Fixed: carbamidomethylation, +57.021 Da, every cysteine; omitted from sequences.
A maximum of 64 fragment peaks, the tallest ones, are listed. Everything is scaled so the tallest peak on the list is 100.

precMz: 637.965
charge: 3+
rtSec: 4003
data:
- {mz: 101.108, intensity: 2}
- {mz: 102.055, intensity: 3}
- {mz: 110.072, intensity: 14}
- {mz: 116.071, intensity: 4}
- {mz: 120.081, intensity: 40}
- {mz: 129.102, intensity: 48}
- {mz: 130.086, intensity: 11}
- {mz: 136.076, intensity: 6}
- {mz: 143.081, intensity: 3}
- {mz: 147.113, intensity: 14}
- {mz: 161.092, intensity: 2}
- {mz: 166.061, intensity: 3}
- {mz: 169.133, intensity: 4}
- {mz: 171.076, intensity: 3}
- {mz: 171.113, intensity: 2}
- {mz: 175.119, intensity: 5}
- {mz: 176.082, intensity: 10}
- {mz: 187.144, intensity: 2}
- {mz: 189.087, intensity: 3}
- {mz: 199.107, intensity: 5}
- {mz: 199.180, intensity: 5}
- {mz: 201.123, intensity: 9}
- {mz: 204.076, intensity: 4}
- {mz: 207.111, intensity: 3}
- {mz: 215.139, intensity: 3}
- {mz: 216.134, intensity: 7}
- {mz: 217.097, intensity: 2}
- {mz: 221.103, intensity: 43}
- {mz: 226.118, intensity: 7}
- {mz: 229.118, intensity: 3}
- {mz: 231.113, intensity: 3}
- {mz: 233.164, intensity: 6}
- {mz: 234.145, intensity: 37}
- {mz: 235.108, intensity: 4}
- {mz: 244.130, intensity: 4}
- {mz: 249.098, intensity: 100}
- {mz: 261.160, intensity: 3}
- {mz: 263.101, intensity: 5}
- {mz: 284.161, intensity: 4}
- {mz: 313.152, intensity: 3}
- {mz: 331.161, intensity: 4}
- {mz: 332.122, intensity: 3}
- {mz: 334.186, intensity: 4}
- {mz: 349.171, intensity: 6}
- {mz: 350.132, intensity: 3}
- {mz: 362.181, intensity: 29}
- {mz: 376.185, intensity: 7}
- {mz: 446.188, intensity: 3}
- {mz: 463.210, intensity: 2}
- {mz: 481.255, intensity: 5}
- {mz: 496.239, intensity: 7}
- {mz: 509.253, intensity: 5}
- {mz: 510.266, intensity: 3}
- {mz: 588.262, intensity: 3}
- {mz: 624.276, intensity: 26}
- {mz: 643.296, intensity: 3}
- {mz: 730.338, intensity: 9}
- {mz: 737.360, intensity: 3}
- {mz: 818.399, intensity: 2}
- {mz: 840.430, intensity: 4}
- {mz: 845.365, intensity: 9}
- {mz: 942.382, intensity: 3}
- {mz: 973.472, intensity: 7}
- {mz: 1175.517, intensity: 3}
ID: [-17.0265]-QHLFDLSDKDSFFDSK
Certainty: 99%
Next best: -
Modifications: cyclisation to pyroglutamate on the N-terminus; Theoretical neutral mass: 1910.8687 Da; Bonds covered: 11 of 15; From protein: Anoctamin-1 (ANO1, Q5XXA6); Residues: 229-244; Observed mass: 1910.873 Da
Matched peaks:
147.113  y1
234.145  y2
349.171  y3
496.239  y4
730.338  y6
845.365  y7
1175.517  y10
588.262  y10^2+
249.098  b2
362.181  b3
509.253  b4
624.276  b5
737.360  b6
129.102  y1-H2O
130.086  y1-NH3
216.134  y2-H2O
331.161  y3-H2O
313.152  y5-H2O^2+
221.103  a2
334.186  a3
481.255  a4
201.123  LS internal
207.111  SF-CO internal
217.097  SF-H2O internal
229.118  DL internal
233.164  LF-CO internal
235.108  SF internal
244.130  DK internal
261.160  LF internal
263.101  FD internal
332.122  DSF-H2O internal
350.132  DSF internal
376.185  LFD internal
446.188  SDKD internal
101.108  immonium K
110.072  immonium H
120.081  immonium F

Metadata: The analysed material came from Homo sapiens. Experimental condition: strain: SW480; material: cells; extract: cytoplasmic fraction; treatment: KP772; method: shotgun LC-MS/MS, Q Exactive. Cleavage enzyme: trypsin. Peptides were fragmented with HCD.